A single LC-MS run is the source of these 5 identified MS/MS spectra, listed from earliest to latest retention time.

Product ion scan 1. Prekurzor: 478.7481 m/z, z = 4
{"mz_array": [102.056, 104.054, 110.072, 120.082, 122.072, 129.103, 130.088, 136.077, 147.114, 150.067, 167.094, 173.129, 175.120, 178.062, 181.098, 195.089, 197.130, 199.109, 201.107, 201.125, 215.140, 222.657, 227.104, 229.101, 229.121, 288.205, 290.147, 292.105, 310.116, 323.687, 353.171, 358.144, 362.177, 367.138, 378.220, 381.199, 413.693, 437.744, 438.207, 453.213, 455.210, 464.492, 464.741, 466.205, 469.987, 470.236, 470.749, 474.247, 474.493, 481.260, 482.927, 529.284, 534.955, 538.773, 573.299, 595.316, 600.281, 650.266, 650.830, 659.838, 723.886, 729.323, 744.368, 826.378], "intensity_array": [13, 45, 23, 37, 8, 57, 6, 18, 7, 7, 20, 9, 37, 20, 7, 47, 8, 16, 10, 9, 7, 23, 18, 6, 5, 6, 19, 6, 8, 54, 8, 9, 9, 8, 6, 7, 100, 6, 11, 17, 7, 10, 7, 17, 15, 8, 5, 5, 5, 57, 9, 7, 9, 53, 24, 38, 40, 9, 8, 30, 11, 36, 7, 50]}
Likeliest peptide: GHDGVKELDSLN(deam)SDRLR
Certainty: 0.99
Intensity explained: 49%
Ion assignments: {"175.120": "y1", "288.205": "y2", "222.657": "y3^2+", "323.687": "y5^2+", "381.199": "y6^2+", "437.744": "y7^2+", "481.260": "y8^2+", "538.773": "y9^2+", "595.316": "y10^2+", "659.838": "y11^2+", "723.886": "y12^2+", "482.927": "y12^3+", "534.955": "y14^3+", "573.299": "y15^3+", "464.492": "y16^4+", "195.089": "b2", "310.116": "b3", "367.138": "b4", "466.205": "b5", "362.177": "b7^2+", "744.368": "y6-17", "650.830": "y11-18^2+", "292.105": "b3-18", "353.171": "b7-18^2+", "167.094": "a2", "474.247": "parent-18^4+", "474.493": "parent-17^4+", "173.129": "int. SL-28", "201.125": "int. SL", "229.121": "int. LD", "102.056": "imm. E", "110.072": "imm. H", "464.741": "y16^4+ 13C"}

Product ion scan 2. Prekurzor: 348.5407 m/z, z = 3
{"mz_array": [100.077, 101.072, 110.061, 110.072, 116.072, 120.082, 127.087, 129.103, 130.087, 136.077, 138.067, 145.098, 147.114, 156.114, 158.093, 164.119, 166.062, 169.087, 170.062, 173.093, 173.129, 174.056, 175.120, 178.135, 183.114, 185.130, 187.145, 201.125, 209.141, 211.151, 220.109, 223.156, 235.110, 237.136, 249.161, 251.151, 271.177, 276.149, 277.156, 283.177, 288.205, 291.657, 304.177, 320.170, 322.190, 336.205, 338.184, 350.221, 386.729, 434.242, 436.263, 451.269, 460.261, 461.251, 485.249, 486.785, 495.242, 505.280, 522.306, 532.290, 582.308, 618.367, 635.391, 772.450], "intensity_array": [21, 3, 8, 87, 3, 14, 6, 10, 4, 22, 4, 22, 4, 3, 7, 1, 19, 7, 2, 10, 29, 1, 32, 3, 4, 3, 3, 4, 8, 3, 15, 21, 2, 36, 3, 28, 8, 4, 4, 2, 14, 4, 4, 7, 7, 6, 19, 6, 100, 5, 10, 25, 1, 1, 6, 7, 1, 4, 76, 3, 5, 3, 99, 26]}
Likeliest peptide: ATVHLAYLR
Certainty: 0.99
Intensity explained: 81%
Ion assignments: {"175.120": "y1", "288.205": "y2", "451.269": "y3", "635.391": "y5", "772.450": "y6", "386.729": "y6^2+", "436.263": "y7^2+", "486.785": "y8^2+", "173.093": "b2", "522.306": "b5", "158.093": "y1-17", "271.177": "y2-17", "434.242": "y3-17", "505.280": "y4-17", "618.367": "y5-17", "145.098": "a2", "173.129": "int. TV-28", "183.114": "int. TV-18", "185.130": "int. LA", "201.125": "int. TV", "209.141": "int. VH-28", "223.156": "int. HL-28", "235.110": "int. AY", "237.136": "int. VH", "249.161": "int. YL-28", "251.151": "int. HL", "277.156": "int. YL", "322.190": "int. HLA", "338.184": "int. TVH", "350.221": "int. VHL", "485.249": "int. HLAY", "110.072": "imm. H", "136.077": "imm. Y"}

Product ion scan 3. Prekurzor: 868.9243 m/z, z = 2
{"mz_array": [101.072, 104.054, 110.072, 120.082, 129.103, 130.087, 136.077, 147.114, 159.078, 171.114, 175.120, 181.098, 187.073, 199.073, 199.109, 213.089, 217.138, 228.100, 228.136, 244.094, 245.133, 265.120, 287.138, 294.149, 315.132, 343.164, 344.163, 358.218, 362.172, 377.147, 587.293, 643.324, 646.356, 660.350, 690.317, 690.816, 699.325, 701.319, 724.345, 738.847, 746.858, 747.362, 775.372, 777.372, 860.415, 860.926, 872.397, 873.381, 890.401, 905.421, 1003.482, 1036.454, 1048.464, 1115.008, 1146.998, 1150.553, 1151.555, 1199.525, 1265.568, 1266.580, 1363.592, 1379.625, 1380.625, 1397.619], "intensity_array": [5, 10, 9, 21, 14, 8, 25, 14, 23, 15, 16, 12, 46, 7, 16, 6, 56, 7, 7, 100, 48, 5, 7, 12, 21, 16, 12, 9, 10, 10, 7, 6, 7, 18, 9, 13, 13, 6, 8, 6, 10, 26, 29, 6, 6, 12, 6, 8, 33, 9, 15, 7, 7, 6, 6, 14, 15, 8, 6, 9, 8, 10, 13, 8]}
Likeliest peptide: MLLNDFLN(deam)DQNRDK
Certainty: 0.99
Intensity explained: 45%
Ion assignments: {"147.114": "y1", "660.350": "y5", "775.372": "y6", "890.401": "y7", "1003.482": "y8", "1150.553": "y9", "1379.625": "y11", "690.317": "y11^2+", "746.858": "y12^2+", "245.133": "b2", "358.218": "b3", "587.293": "b5", "129.103": "y1-18", "130.087": "y1-17", "643.324": "y5-17", "872.397": "y7-18", "873.381": "y7-17", "217.138": "a2", "860.415": "parent-17^2+", "343.164": "int. LND", "377.147": "int. NDF", "101.072": "imm. Q", "104.054": "imm. M", "120.082": "imm. F", "690.816": "y11^2+ 13C", "1151.555": "y9 13C", "1380.625": "y11 13C"}

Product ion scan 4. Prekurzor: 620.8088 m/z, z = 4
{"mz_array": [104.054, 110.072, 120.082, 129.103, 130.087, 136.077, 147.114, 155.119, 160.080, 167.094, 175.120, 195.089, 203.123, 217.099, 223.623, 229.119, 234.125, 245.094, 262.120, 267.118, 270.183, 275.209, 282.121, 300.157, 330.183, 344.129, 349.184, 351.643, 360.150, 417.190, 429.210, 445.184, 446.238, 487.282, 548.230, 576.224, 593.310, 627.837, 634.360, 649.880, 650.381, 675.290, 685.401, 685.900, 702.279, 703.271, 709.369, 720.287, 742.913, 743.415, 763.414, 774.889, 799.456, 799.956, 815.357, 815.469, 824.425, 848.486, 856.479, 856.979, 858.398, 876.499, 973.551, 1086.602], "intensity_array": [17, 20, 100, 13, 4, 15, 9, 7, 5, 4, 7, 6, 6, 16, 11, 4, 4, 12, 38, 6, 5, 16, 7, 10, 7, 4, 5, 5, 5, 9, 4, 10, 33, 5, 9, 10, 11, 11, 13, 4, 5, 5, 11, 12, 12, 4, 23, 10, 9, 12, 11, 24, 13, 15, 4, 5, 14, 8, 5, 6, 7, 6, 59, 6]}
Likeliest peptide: MTEEQTLVMYSGHPLGLFPSSR
Certainty: 0.99
Intensity explained: 56%
Ion assignments: {"175.120": "y1", "349.184": "y3", "446.238": "y4", "223.623": "y4^2+", "593.310": "y5", "763.414": "y7", "876.499": "y8", "973.551": "y9", "487.282": "y9^2+", "627.837": "y12^2+", "709.369": "y13^2+", "774.889": "y14^2+", "824.425": "y15^2+", "720.287": "b6", "429.210": "y4-17", "344.129": "b3-18", "702.279": "b6-18", "703.271": "b6-17", "815.357": "b7-18", "167.094": "int. GH-28", "195.089": "int. GH", "282.121": "int. SGH", "445.184": "int. YSGH", "104.054": "imm. M", "110.072": "imm. H", "120.082": "imm. F", "136.077": "imm. Y"}

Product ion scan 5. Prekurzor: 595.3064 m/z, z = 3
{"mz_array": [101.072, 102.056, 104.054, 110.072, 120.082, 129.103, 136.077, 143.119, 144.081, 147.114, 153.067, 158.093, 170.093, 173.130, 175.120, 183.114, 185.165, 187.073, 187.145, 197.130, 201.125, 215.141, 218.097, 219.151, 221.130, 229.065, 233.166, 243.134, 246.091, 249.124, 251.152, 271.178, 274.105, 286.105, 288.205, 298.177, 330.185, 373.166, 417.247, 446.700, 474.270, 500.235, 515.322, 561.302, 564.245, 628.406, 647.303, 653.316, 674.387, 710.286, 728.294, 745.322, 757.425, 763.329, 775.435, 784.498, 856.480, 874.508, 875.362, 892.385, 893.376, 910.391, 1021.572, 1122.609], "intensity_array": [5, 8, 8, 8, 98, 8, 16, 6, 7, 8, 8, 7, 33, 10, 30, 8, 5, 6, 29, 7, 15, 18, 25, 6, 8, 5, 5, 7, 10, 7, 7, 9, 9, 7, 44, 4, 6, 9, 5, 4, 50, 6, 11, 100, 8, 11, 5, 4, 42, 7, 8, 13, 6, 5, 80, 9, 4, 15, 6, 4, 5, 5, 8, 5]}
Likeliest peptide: NMN(deam)STLTFVTLSGELR
Certainty: 0.95
Intensity explained: 74%
Ion assignments: {"175.120": "y1", "288.205": "y2", "417.247": "y3", "474.270": "y4", "561.302": "y5", "674.387": "y6", "775.435": "y7", "874.508": "y8", "1021.572": "y9", "246.091": "b2", "763.329": "b7", "158.093": "y1-17", "271.178": "y2-17", "757.425": "y7-18", "229.065": "b2-17", "745.322": "b7-18", "892.385": "b8-18", "893.376": "b8-17", "218.097": "a2", "173.130": "int. VT-28", "183.114": "int. VT-18", "187.073": "int. GE", "187.145": "int. TL-28", "197.130": "int. TL-18", "201.125": "int. VT", "215.141": "int. TL", "221.130": "int. TF-28", "243.134": "int. EL", "249.124": "int. TF", "274.105": "int. SGE", "102.056": "imm. E", "104.054": "imm. M", "120.082": "imm. F"}

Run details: organism=Homo sapiens. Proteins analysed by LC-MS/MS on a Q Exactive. Recorded for this sample: method: Q Exactive, LC-MS/MS. Enzyme: trypsin. Which fragmentation method? HCD.